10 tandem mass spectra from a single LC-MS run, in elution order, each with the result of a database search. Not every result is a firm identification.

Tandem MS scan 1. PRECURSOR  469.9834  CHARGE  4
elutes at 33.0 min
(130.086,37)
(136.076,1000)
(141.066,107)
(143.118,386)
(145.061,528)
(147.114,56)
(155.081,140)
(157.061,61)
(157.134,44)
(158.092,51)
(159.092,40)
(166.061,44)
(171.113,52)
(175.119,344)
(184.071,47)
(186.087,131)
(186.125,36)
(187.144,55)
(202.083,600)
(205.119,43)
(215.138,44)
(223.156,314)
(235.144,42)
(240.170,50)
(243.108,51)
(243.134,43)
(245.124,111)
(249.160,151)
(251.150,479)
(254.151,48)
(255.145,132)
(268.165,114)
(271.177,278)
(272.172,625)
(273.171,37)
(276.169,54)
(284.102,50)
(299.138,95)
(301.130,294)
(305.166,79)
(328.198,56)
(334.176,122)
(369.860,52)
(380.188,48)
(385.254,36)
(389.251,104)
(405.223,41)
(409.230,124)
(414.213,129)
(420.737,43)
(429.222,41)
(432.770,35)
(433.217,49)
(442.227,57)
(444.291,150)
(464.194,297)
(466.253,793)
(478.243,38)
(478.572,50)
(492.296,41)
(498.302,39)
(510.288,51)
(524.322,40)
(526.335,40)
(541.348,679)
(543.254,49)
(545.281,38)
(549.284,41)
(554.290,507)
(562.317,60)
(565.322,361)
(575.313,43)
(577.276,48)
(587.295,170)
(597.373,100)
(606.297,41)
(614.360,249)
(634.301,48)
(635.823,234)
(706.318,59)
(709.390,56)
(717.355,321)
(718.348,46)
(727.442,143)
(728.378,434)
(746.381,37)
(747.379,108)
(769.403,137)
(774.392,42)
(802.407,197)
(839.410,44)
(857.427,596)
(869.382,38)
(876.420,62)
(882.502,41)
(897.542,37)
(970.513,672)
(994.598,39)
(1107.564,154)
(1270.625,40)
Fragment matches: 175.119: y1 +R, 272.172: y2 +P, 409.230: y3 +H, 205.119: y3 2+, 466.253: y4 +G, 565.322: y5 +V, 728.378: y6 +Y, 857.427: y7 +E, 429.222: y7 2+, 970.513: y8 +L, 1107.564: y9 +H, 554.290: y9 2+, 369.860: y9 3+, 1270.625: y10 +Y, 635.823: y10 2+, 717.355: y11 2+ +Y, 478.572: y11 3+, 802.407: y13 2+ +GL, 145.061: b2 +SG, 202.083: b3 +G, 158.092: y1-NH3, 255.145: y2-NH3, 839.410: y7-H2O, 545.281: y9-H2O 2+, 184.071: b3-H2O, 143.118: internal GL-CO, 171.113: internal GL, 186.087: internal GGA, 215.138: internal LE-CO, 223.156: internal HL-CO, 243.108: internal GGAG, 243.134: internal LE, 251.150: internal HL, 301.130: internal YH, 334.176: internal GLY, 414.213: internal YHL, 464.194: internal YYH, 543.254: internal YHLE, 577.276: internal LYYH, 136.076: Y immonium
Matches:
1. SGGAGLYYHLEYVGHPR with an M+1 precursor - very strong
Modified residues: none
Matched intensity: 68%
Cleavages seen: 14 of 16
Precursor neutral mass: 1875.904 Da (M+1 peak)
Order not shown by the fragments: S1-G2, G5-L6

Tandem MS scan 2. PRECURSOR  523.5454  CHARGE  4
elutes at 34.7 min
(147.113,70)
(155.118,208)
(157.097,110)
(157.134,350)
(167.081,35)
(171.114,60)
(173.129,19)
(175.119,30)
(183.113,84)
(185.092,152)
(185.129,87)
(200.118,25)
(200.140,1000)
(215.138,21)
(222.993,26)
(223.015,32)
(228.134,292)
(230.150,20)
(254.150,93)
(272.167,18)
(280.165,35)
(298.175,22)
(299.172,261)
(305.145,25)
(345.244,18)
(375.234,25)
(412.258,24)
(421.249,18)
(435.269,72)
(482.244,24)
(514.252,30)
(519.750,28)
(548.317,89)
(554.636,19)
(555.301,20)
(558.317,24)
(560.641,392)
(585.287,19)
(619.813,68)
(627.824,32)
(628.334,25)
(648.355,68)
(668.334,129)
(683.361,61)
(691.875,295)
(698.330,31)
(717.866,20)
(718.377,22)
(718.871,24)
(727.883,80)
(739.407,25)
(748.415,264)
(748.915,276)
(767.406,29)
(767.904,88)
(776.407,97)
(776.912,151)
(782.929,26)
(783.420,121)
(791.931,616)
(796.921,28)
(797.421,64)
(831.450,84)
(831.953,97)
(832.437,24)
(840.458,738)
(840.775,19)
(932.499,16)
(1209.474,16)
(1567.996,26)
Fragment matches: 147.113: y1 +K, 173.129: y3 2+ +VV, 435.269: y7 2+, 548.317: y9 2+ +PE, 648.355: y11 2+ +AE, 691.875: y12 2+ +S, 748.415: y13 2+ +I, 791.931: y14 2+ +S, 840.458: y15 2+ +P, 560.641: y15 3+, 228.134: b2 +[+57.0215]-AV, 299.172: b3 +A, 412.258: b4 +I, 683.361: y12-NH3 2+, 739.407: y13-H2O 2+, 782.929: y14-H2O 2+, 783.420: y14-NH3 2+, 831.450: y15-H2O 2+, 200.140: a2, 157.097: internal PS-CO, 157.134: internal AI-CO, 167.081: internal PS-H2O, 171.114: internal VA, 185.092: internal PS, 185.129: internal AI, 280.165: internal IPS-H2O, 298.175: internal IPS, 585.287: internal PSISAE, 748.915: y13 2+ iso1, 831.953: y15-H2O 2+ iso1
Matches:
1. [+57.0215]-AVAIPSISAEPERRPDVVK - moderate
Precursor neutral mass: 2090.152 Da

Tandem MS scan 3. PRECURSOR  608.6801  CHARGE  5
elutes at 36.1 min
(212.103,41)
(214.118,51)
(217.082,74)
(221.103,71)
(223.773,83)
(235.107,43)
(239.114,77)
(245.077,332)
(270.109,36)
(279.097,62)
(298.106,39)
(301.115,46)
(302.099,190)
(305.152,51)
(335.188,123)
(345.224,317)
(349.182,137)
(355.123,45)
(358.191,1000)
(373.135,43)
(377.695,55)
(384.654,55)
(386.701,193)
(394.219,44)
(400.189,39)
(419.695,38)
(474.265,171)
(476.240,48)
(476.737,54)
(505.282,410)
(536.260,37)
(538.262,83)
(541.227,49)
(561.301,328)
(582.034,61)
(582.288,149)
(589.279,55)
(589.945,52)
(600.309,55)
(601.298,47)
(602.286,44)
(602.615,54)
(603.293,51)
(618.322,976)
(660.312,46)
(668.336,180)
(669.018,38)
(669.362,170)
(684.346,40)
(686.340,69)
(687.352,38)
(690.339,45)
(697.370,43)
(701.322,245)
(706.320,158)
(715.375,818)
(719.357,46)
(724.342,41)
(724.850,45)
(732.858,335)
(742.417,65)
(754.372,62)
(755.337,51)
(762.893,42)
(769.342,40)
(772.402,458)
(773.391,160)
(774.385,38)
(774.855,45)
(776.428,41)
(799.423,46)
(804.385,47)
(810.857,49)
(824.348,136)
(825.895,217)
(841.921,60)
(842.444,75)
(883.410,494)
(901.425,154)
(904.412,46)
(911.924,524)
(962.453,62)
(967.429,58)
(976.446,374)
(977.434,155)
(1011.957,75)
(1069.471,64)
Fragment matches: 345.224: y3 +GLR, 474.265: y4 +E, 561.301: y5 +S, 618.322: y6 +G, 715.375: y7 +P, 358.191: y7 2+, 772.402: y8 +G, 386.701: y8 2+, 901.425: y9 +E, 701.322: y19 3+, 394.219: b3 +KQH, 824.348: b7, 668.336: b11 2+, 732.858: b12 2+ +E, 825.895: b13 2+ +W, 883.410: b14 2+ +D, 589.279: b14 3+, 911.924: b15 2+ +G, 976.446: b16 2+ +E, 1011.957: b17 2+ +A, 1069.471: b18 2+ +D, 600.309: y6-H2O, 601.298: y6-NH3, 697.370: y7-H2O, 349.182: y7-H2O 2+, 754.372: y8-H2O, 377.695: y8-H2O 2+, 538.262: b9-H2O 2+, 724.342: b12-NH3 2+, 967.429: b16-H2O 2+, 212.103: internal GPG, 217.082: internal SE, 245.077: internal DE, 302.099: internal EGD, 373.135: internal DGEA, 724.850: b12-NH3 2+ iso1
Matches:
1. KQHEEGDIRLEEWDGEADEGPGSEGLR with an M+1 precursor - very strong
Modified residues: none
Matched intensity: 71%
Cleavages seen: 17 of 26
Precursor neutral mass: 3038.364 Da (M+1 peak)
Order not shown by the fragments: K1-H3, E4-D7, R9-E11, G25-R27

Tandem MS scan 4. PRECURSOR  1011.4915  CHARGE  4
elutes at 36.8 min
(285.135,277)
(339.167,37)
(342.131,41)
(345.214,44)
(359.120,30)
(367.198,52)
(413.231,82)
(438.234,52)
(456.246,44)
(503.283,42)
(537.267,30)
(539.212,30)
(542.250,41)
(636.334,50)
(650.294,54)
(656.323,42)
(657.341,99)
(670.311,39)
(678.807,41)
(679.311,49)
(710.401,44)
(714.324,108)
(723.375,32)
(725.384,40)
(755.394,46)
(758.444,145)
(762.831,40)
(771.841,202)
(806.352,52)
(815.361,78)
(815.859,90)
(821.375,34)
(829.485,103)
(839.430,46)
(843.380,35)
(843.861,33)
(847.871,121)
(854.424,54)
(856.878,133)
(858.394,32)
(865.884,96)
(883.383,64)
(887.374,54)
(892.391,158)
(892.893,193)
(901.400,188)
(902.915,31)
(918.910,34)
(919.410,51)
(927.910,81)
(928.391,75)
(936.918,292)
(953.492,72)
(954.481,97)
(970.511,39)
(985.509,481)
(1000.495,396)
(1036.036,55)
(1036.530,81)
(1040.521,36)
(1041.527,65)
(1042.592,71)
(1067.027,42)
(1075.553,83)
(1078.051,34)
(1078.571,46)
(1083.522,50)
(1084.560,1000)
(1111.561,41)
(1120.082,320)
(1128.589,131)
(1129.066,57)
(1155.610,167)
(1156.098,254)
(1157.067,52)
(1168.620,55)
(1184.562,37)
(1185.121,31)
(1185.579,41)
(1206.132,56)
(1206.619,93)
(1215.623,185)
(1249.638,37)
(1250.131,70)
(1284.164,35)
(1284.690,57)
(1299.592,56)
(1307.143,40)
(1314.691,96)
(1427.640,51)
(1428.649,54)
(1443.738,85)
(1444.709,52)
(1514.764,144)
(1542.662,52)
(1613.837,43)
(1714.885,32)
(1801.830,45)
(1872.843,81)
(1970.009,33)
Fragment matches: 345.214: y3 +TPK, 503.283: y5 +AS, 1000.495: y10, 1128.589: y11 +K, 1215.623: y12 +S, 1314.691: y13 +V, 1443.738: y14 +E, 1514.764: y15 +A, 1613.837: y16 +V, 1714.885: y17 +T, 1970.009: y20 +PAS, 985.509: y20 2+, 657.341: y20 3+, 1036.036: y21 2+ +T, 1084.560: y22 2+ +P, 723.375: y22 3+, 1120.082: y23 2+ +A, 1155.610: y24 2+ +A, 1206.132: y25 2+ +T, 1249.638: y26 2+ +S, 1307.143: y27 2+ +D, 285.135: b2 +FH, 413.231: b3 +K, 710.401: b6 +PTV, 839.430: b7 +E, 954.481: b8 +D, 1083.522: b9 +E, 1184.562: b10 +T, 1299.592: b11 +D, 650.294: b11 2+, 678.807: b12 2+ +G, 1427.640: b13 +A, 714.324: b13 2+, 1542.662: b14 +D, 771.841: b14 2+, 815.361: b15 2+ +S, 865.884: b16 2+ +T, 901.400: b17 2+ +A, 1872.843: b18 +A, 936.918: b18 2+, 1111.561: y11-NH3, 1075.553: y22-H2O 2+, 762.831: b14-H2O 2+, 806.352: b15-H2O 2+, 856.878: b16-H2O 2+, 892.391: b17-H2O 2+, 892.893: b17-NH3 2+, 927.910: b18-H2O 2+, 359.120: internal DGAD, 367.198: internal APTP, 456.246: internal PASTV, 542.250: internal PTVED, 679.311: b12 2+ iso1, 815.859: b15 2+ iso1, 1036.530: y21 2+ iso1, 1250.131: y26 2+ iso1, 1428.649: b13 iso1
Matches:
1. FHKPTVEDETDGADSTAAPTPASTVAEVSKPAAEEASTPK with an M+3 precursor - very strong
Modified residues: none
Matched intensity: 73%
Cleavages seen: 27 of 39
Precursor neutral mass: 4041.937 Da (M+3 peak)
Order not shown by the fragments: F1-H2, P4-V6, P21-S23, P31-E35, A36-S37, T38-K40

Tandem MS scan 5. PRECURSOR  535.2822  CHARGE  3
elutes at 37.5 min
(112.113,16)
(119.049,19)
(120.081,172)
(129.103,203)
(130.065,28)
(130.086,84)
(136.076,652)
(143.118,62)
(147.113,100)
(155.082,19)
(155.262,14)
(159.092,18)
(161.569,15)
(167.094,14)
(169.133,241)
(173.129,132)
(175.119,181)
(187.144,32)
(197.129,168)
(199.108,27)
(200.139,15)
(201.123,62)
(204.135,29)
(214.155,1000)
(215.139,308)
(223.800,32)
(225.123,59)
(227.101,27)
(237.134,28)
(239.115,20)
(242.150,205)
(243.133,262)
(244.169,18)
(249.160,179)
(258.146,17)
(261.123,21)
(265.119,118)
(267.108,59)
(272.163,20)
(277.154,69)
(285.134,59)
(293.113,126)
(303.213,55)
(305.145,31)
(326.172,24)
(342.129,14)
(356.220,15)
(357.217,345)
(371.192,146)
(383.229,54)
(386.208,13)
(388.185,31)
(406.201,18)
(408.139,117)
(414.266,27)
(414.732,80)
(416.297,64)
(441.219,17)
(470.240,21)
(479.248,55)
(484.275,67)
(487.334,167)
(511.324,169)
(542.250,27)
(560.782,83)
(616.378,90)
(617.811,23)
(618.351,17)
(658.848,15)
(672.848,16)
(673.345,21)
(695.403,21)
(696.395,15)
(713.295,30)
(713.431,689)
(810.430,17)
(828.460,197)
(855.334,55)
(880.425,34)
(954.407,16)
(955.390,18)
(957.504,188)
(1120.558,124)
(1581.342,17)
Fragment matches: 175.119: y1 +R, 303.213: y2 +K, 416.297: y3 +I, 487.334: y4 +A, 244.169: y4 2+, 616.378: y5 +E, 713.431: y6 +P, 357.217: y6 2+, 828.460: y7 +D, 414.732: y7 2+, 957.504: y8 +E, 479.248: y8 2+, 1120.558: y9 +Y, 560.782: y9 2+, 242.150: b2 +[+57.0215]-AL, 371.192: b3 +E, 484.275: b4 +L, 200.139: y3-NH3 2+, 696.395: y6-NH3, 470.240: y8-H2O 2+, 672.848: y11-H2O 2+, 673.345: y11-NH3 2+, 214.155: a2, 199.108: internal PE-CO, 215.139: internal LE-CO, 225.123: internal LE-H2O, 227.101: internal PE, 243.133: internal LE, 249.160: internal LY-CO, 265.119: internal YE-CO, 277.154: internal LY, 293.113: internal YE, 342.129: internal EDP, 356.220: internal LEL, 408.139: internal YED, 136.076: Y immonium
Matches:
1. [+57.0215]-ALELYEDPEAIKR - moderate
Precursor neutral mass: 1602.825 Da

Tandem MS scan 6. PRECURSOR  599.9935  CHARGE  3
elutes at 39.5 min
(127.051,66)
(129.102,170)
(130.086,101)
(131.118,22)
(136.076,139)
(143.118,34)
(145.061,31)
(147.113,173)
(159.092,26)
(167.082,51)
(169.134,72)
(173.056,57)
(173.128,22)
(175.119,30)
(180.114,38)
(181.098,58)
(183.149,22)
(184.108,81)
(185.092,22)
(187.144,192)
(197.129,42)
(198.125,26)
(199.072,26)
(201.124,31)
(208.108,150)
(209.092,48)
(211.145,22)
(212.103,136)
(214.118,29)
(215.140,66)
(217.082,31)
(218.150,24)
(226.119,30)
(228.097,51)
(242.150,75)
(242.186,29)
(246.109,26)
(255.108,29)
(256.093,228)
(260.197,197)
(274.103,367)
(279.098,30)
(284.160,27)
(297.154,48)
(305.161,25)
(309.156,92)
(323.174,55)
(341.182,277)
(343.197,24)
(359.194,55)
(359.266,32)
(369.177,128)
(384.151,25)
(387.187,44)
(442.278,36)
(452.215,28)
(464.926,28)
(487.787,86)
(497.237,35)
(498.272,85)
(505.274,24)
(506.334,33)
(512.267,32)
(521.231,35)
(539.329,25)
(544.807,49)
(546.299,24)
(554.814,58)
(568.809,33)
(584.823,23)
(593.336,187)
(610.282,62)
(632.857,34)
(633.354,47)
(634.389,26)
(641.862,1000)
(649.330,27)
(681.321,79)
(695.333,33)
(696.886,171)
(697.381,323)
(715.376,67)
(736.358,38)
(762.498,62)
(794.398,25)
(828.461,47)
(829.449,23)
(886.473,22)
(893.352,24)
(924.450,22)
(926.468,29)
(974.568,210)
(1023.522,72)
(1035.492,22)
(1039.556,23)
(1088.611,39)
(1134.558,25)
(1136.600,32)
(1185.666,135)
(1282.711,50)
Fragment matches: 147.113: y1 +K, 260.197: y2 +L, 359.266: y3 +V, 506.334: y4 +F, 634.389: y5 +Q, 974.568: y8 +PDK, 487.787: y8 2+, 1088.611: y9 +N, 544.807: y9 2+, 1185.666: y10 +P, 593.336: y10 2+, 1282.711: y11 +P, 641.862: y11 2+, 173.056: b2 +GD, 274.103: b3 +T, 387.187: b4 +I, 129.102: y1-H2O, 130.086: y1-NH3, 242.186: y2-H2O, 584.823: y10-NH3 2+, 632.857: y11-H2O 2+, 633.354: y11-NH3 2+, 696.886: y12-H2O 2+, 697.381: y12-NH3 2+, 256.093: b3-H2O, 369.177: b4-H2O, 497.237: b5-H2O, 145.061: a2, 246.109: a3, 359.194: a4, 184.108: internal PN-CO, 187.144: internal TI-CO, 197.129: internal TI-H2O, 198.125: internal QP-CO, 199.072: internal DT-H2O, 212.103: internal PN, 215.140: internal TI, 217.082: internal DT, 226.119: internal QP, 242.150: internal IQ, 309.156: internal PPN, 323.174: internal QPP, 341.182: internal PDK, 343.197: internal TIQ, 649.330: internal PPNPDK, 715.376: internal PDKQFV
Matches:
1. GDTIQPPNPDKQFVLK with an M+1 precursor - very strong
Modified residues: none
Matched intensity: 71%
Cleavages seen: 12 of 15
Precursor neutral mass: 1796.959 Da (M+1 peak)
Order not shown by the fragments: G1-D2, P9-K11

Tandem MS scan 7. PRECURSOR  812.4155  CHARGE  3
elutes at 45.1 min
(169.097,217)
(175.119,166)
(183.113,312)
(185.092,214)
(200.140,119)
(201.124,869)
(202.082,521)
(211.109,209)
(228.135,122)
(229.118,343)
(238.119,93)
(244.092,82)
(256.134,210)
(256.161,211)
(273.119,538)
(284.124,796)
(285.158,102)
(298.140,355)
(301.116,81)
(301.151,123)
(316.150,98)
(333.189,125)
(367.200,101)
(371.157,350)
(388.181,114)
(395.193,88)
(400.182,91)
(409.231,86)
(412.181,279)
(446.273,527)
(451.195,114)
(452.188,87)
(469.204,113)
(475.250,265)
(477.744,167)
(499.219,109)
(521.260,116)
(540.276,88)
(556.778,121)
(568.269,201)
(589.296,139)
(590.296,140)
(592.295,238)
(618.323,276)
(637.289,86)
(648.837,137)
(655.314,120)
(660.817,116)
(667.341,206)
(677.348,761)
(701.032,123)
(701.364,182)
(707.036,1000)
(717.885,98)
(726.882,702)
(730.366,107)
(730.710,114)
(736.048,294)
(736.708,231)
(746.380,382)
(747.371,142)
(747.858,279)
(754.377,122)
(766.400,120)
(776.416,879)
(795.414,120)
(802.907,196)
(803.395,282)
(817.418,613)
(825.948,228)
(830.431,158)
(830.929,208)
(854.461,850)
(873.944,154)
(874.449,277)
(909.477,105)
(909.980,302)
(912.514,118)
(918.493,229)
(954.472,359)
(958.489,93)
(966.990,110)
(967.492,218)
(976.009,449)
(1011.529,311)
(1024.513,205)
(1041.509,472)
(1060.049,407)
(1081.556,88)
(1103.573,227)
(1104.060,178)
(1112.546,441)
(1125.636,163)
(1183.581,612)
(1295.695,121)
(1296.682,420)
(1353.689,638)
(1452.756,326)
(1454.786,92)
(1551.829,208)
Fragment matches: 175.119: y1 +R, 333.189: y3 +AS, 446.273: y4 +I, 618.323: y6 +GD, 746.380: y7 +Q, 817.418: y8 +A, 954.472: y9 +H, 477.744: y9 2+, 1041.509: y10 +S, 521.260: y10 2+, 1112.546: y11 +A, 556.778: y11 2+, 1183.581: y12 +A, 592.295: y12 2+, 648.837: y13 2+ +I, 1353.689: y14 +G, 677.348: y14 2+, 1452.756: y15 +V, 726.882: y15 2+, 1551.829: y16 +V, 776.416: y16 2+, 825.948: y17 2+ +V, 854.461: y18 2+ +G, 918.493: y19 2+ +Q, 976.009: y20 2+ +D, 1011.529: y21 2+ +A, 1060.049: y22 2+ +P, 707.036: y22 3+, 1103.573: y23 2+ +S, 736.048: y23 3+, 229.118: b2 +EV, 316.150: b3 +S, 1081.556: b11, 301.151: y6-NH3 2+, 717.885: y15-H2O 2+, 909.980: y19-NH3 2+, 967.492: y20-NH3 2+, 211.109: b2-H2O, 298.140: b3-H2O, 395.193: b4-H2O, 201.124: a2, 169.097: internal PA, 185.092: internal SP, 244.092: internal DQ, 284.124: internal PAD, 285.158: internal QGV, 301.116: internal DQG, 371.157: internal SPAD, 400.182: internal DQGV, 412.181: internal PADQ, 469.204: internal PADQG, 568.269: internal PADQGV
Matches:
1. EVSPADQGVVVGIAASHAQGDIASR with an M+1 precursor - very strong
Modified residues: none
Matched intensity: 68%
Cleavages seen: 21 of 24
Precursor neutral mass: 2434.225 Da (M+1 peak)
Order not shown by the fragments: E1-V2, G20-D21, A23-S24

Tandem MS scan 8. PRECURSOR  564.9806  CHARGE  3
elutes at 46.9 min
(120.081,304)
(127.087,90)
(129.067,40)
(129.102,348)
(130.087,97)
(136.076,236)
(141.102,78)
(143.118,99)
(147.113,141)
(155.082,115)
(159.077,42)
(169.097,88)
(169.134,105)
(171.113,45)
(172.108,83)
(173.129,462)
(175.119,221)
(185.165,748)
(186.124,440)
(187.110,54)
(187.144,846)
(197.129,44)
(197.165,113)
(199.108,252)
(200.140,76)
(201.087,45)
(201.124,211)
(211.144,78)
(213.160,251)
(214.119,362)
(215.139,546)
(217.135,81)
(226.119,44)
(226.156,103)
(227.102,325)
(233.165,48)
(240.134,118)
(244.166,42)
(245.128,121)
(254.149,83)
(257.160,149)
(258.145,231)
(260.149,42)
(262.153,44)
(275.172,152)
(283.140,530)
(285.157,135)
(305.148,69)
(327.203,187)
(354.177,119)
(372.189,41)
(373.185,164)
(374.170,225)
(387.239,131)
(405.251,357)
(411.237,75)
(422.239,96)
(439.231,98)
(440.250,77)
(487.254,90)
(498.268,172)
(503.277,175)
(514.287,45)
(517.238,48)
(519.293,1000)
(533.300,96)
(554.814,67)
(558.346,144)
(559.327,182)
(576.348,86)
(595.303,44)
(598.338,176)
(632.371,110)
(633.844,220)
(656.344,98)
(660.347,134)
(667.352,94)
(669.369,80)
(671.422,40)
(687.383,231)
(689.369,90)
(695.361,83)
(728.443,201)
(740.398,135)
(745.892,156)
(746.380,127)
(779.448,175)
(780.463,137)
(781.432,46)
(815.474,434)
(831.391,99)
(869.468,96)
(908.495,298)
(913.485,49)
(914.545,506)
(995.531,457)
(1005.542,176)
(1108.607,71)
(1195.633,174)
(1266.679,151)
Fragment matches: 147.113: y1 +K, 275.172: y2 +Q, 422.239: y3 +F, 519.293: y4 +P, 260.149: y4 2+, 632.371: y5 +I, 779.448: y6 +F, 908.495: y7 +E, 1005.542: y8 +P, 503.277: y8 2+, 405.251: b3 +KYI, 559.327: b5 +PG, 687.383: b6 +Q, 913.485: b8 +PE, 129.102: y1-H2O, 130.087: y1-NH3, 257.160: y2-H2O, 258.145: y2-NH3, 387.239: b3-H2O, 669.369: b6-H2O, 283.140: internal PGQ, 373.185: internal PFQ, 374.170: internal PEF, 487.254: internal PEFI, 120.081: F immonium, 136.076: Y immonium
Matches:
1. KYIPGQPEFIPFQK with an M+1 precursor - very strong
Modified residues: none
Matched intensity: 33%
Cleavages seen: 10 of 13
Precursor neutral mass: 1691.920 Da (M+1 peak)
Order not shown by the fragments: K1-I3, P4-G5

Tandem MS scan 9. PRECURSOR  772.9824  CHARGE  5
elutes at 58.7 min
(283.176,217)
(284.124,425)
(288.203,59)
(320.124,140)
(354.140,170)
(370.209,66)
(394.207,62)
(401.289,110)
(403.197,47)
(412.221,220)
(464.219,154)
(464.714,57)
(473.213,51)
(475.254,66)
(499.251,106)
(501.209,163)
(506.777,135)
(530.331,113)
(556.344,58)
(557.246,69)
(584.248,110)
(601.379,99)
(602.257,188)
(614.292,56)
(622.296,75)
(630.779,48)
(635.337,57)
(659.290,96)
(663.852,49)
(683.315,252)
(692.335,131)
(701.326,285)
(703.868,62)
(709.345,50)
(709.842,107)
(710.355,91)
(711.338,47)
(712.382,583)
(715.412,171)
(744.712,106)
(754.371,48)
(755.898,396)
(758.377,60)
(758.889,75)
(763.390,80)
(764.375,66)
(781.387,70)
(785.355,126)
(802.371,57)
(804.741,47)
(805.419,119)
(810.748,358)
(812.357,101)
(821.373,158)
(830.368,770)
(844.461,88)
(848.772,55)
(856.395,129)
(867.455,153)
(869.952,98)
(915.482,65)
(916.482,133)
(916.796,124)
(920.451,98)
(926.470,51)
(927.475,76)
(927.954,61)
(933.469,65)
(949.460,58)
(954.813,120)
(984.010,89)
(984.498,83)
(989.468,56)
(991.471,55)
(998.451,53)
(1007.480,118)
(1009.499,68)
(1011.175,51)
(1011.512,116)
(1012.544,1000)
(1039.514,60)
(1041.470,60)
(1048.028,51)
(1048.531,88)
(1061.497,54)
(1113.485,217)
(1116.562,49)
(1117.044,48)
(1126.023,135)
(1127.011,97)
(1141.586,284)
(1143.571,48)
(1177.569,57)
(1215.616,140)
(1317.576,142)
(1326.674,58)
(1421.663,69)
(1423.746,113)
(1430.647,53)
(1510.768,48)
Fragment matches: 288.203: y2 +LR, 401.289: y3 +I, 530.331: y4 +E, 715.412: y6 +NA, 844.461: y7 +E, 915.482: y8 +A, 1012.544: y9 +P, 506.777: y9 2+, 1141.586: y10 +E, 635.337: y11 2+ +K, 663.852: y12 2+ +G, 1423.746: y13 +P, 712.382: y13 2+, 475.254: y13 3+, 1510.768: y14 +S, 755.898: y14 2+, 805.419: y15 2+ +V, 869.952: y16 2+ +E, 927.475: y17 2+ +D, 984.010: y18 2+ +L, 1048.028: y19 2+ +Q, 1116.562: y20 2+ +H, 744.712: y20 3+, 1215.616: y22 2+ +PT, 810.748: y22 3+, 867.455: y24 3+ +GL, 916.482: y25 3+ +F, 954.813: y26 3+ +D, 354.140: b3 +TDH, 501.209: b4 +F, 602.257: b5 +T, 701.326: b6 +V, 830.368: b7 +E, 464.219: b8 2+ +P, 998.451: b9 +A, 1113.485: b10 +D, 557.246: b10 2+, 630.779: b11 2+ +F, 1317.576: b12 +G, 659.290: b12 2+, 1430.647: b13 +L, 1061.497: b19 2+, 1126.023: b20 2+ +E, 703.868: y13-NH3 2+, 1039.514: y19-NH3 2+, 584.248: b5-H2O, 683.315: b6-H2O, 812.357: b7-H2O, 473.213: a4, 802.371: a7, 283.176: internal PGK, 284.124: internal PAD, 320.124: internal DFG, 370.209: internal SPGK, 412.221: internal PGKE, 692.335: internal PTHQLD, 1048.531: y19 2+ iso1
Matches:
1. TDHFTVEPADFGLPTHQLDEVSPGKEPAENAEILR with an M+1 precursor - very strong
Modified residues: none
Matched intensity: 75%
Cleavages seen: 29 of 34
Precursor neutral mass: 3859.876 Da (M+1 peak)
Order not shown by the fragments: T1-H3, P14-T15, N30-A31, L34-R35

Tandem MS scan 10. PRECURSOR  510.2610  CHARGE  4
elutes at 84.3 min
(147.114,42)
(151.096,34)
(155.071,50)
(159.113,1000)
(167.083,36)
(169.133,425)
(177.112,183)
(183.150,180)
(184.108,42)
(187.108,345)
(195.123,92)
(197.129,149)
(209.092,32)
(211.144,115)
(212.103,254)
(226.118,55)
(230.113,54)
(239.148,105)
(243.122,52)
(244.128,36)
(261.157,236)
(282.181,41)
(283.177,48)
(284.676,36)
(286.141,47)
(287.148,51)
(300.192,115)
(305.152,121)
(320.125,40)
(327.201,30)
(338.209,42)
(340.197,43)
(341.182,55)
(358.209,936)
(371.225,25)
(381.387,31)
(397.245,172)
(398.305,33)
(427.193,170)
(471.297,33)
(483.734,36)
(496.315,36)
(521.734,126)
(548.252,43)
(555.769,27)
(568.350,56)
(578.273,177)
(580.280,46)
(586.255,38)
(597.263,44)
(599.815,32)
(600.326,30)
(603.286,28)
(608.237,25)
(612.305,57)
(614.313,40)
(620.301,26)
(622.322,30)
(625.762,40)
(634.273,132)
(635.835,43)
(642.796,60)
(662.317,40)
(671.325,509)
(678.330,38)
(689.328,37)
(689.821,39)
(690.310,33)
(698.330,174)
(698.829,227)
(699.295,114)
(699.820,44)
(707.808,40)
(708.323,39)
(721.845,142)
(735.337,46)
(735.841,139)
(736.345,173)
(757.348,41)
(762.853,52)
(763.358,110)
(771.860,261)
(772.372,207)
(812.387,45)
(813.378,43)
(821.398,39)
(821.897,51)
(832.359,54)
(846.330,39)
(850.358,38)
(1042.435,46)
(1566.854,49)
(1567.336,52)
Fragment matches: 147.114: y1 +K, 261.157: y2 +N, 358.209: y3 +P, 471.297: y4 +I, 568.350: y5 +P, 284.676: y5 2+, 735.337: y6 +E[+37.9469], 850.358: y7 +D, 555.769: y9 2+ +FL, 612.305: y10 2+ +L, 698.330: y12 2+ +GD, 771.860: y13 2+ +F, 821.398: y14 2+ +V, 187.108: b2 +SV, 300.192: b3 +L, 397.245: b4 +P, 496.315: b5 +V, 244.128: y2-NH3, 340.197: y3-H2O, 341.182: y3-NH3, 832.359: y7-H2O, 689.328: y12-H2O 2+, 689.821: y12-NH3 2+, 762.853: y13-H2O 2+, 763.358: y13-NH3 2+, 812.387: y14-H2O 2+, 282.181: b3-H2O, 159.113: a2, 169.133: internal PV-CO, 183.150: internal LP-CO, 184.108: internal PN-CO, 197.129: internal PV, 211.144: internal LP, 212.103: internal PN, 286.141: internal GDL, 320.125: internal FGD, 698.829: y12 2+ iso1, 821.897: y14 2+ iso1
Matches:
1. SVLPVFGDLFLDEPIPNK + a calcium ion in place of two protons (+37.947 Da) (site open) - strong
Precursor neutral mass: 2037.015 Da

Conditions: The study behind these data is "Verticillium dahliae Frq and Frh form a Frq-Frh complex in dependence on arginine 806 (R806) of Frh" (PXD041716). The sample was obtained from Verticillium dahliae JR2. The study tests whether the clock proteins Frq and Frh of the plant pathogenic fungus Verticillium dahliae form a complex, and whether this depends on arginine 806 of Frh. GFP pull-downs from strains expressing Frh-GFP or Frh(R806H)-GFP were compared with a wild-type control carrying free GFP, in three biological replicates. enzyme=trypsin. Data were collected with HCD fragmentation on Q Exactive HF.